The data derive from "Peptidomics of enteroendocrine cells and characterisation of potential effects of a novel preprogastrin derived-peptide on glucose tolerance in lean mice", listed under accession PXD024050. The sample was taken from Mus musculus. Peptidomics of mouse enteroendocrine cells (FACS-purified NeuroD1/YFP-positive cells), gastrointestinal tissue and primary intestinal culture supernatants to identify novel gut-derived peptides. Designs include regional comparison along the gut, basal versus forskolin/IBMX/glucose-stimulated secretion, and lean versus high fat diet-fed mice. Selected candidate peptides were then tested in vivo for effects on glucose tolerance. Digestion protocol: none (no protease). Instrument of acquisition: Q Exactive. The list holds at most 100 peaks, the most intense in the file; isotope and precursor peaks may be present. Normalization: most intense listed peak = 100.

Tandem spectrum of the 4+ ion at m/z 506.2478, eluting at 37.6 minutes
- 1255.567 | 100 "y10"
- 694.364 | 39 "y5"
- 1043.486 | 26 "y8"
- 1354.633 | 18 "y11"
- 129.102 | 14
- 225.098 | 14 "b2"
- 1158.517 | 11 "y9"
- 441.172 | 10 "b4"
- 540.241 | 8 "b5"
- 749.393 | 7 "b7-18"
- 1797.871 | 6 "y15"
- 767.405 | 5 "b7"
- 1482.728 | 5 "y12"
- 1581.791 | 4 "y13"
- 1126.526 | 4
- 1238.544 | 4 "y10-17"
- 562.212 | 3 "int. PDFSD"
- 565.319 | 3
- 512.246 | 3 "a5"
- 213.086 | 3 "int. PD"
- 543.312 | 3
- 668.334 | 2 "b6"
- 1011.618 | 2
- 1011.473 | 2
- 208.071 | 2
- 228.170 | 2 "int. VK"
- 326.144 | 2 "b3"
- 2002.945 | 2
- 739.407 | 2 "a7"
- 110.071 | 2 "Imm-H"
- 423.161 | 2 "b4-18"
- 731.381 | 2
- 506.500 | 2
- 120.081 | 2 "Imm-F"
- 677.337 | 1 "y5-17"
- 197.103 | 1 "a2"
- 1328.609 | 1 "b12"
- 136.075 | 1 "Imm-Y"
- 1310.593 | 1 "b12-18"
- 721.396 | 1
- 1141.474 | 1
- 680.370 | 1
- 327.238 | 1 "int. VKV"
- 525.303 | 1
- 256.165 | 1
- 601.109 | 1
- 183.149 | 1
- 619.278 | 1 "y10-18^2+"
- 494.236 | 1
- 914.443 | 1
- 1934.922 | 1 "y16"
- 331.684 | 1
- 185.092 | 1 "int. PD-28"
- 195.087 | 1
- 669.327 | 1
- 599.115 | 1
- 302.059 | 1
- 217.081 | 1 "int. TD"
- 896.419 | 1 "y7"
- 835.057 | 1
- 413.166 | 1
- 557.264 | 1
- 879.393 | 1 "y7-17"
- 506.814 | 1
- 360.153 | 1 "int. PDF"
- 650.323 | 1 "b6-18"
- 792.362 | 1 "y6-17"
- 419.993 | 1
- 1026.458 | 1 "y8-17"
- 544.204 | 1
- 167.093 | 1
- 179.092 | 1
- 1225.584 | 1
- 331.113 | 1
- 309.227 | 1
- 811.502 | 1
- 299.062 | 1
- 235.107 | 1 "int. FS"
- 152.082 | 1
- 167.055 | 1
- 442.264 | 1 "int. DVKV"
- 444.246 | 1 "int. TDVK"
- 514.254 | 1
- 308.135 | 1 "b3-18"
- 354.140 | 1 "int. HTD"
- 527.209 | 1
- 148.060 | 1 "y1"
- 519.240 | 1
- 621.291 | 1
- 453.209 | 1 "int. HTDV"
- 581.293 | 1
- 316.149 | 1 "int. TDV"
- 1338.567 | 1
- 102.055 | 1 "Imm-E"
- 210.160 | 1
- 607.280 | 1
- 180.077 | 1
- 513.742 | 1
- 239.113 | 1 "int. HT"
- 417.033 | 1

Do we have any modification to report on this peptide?
No, there is none to report.

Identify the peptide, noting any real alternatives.
SHTDVKVPDFSDYRRAE, 99%

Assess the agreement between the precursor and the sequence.
Expected m/z 506.2473; deviation +0.9 ppm.